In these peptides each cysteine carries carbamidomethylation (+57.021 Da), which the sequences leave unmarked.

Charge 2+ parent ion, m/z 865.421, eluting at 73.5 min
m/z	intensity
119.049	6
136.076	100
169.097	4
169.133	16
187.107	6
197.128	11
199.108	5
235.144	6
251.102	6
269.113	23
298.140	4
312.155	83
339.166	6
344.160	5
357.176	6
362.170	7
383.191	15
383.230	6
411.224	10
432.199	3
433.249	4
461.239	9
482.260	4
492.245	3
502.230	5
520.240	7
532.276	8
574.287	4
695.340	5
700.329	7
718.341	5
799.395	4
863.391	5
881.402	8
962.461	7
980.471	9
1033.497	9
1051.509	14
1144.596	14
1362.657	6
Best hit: YPTGTPTYVAPVDVYS
Chance of being right: 99%
Other possibilities: -
Modifications: none | Elemental formula: C81H116N16O26 | Intensity explained: 85% | Bonds covered: 8 of 15 | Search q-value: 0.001 | Residues whose order the peaks leave open: Y1-T3, G4-T5, P6-T7, P11-D13, Y15-S16
Assignments:
y2: 269.113
b3: 362.170
b5: 520.240
b7: 718.341
b8: 881.402
b9: 980.471
b10: 1051.509
b13: 1362.657
y2-H2O: 251.102
b3-H2O: 344.160
b5-H2O: 502.230
b7-H2O: 700.329
b8-H2O: 863.391
b9-H2O: 962.461
b10-H2O: 1033.497
a5: 492.245
int AP: 169.097
int PV-CO: 169.133
int PV: 197.128
int PT: 199.108
int PVD: 312.155
int PTGT: 357.176
int APVD: 383.191
int PVDV: 411.224
int PTYV: 461.239
int PTYVA: 532.276
int PVDVY: 574.287
immonium Y: 136.076

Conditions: organism=Arabidopsis thaliana. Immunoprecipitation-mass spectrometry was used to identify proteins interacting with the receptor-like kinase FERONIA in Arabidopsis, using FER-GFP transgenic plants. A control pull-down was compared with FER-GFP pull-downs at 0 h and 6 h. Sample details: genotype: FER-GFP transgenic; treatment: FER-GFP pull-down. Digestion protease: trypsin. Spectra were recorded on Q Exactive Plus using HCD fragmentation.